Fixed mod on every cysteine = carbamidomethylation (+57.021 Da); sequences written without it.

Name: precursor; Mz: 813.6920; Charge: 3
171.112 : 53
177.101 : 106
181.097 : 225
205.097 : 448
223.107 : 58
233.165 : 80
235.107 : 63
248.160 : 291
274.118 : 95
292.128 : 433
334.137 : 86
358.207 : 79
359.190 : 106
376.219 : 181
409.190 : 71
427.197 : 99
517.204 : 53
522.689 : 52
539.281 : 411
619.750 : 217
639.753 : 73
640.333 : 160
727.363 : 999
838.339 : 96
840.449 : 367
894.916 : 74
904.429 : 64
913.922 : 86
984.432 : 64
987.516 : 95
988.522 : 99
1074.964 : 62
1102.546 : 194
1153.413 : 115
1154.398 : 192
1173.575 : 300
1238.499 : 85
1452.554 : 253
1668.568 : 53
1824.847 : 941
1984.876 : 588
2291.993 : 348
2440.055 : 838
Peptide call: unidentified
Precursor neutral mass: 2438.054 Da

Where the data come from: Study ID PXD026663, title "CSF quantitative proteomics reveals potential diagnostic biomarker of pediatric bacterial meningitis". The origin of the sample is Homo sapiens. The proteins had been digested by trypsin. MS/MS acquired on Q Exactive. Peaks come from MaxQuant's processed lists, in which most multiply charged fragments are given as 1+.